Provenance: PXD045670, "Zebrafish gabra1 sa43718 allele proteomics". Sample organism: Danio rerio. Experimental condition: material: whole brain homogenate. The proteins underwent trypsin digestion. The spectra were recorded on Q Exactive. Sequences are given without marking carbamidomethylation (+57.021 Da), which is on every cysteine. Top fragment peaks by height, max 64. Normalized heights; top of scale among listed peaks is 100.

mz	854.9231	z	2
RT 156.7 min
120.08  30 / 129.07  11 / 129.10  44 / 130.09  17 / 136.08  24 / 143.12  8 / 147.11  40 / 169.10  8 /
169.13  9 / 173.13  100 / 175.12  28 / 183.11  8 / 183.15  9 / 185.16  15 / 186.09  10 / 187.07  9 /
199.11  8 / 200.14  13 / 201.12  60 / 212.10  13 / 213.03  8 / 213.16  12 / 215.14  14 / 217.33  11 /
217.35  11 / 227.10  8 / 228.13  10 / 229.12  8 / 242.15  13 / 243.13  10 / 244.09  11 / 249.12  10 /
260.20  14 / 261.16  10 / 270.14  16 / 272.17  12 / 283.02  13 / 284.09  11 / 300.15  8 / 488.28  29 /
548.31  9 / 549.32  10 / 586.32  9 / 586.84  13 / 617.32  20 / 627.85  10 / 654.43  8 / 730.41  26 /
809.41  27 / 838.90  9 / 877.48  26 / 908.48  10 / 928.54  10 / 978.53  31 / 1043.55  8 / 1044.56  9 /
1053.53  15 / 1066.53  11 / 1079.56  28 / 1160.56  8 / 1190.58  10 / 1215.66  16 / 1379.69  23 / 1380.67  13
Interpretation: SLEGDQTTFLENNLK
Match confidence: confident
Formula: C73H117N19O28
Theoretical neutral mass: 1707.8315 Da
Precursor mass error: +0.1 ppm
Backbone bonds with an ion: 10 of 14
Residues the ladder does not order: S1-L2, G4-Q6
Annotation:
a2	173.13
b2	201.12
y1-H2O	129.10
y1	147.11
y8	978.53
imm F	120.08
y4	488.28
y9	1079.56
y6	730.41
y7	877.48
y12	1379.69
y5	617.32
y1-NH3	130.09
y2	260.20
int(LE-CO)	215.14
int(NL-CO)	200.14
int(DQ)	244.09
int(FL)	261.16
int(NL)	228.13
int(LE)	243.13
int(TF)	249.12
int(EG)	187.07
int(LEG)	300.15
b2-H2O	183.11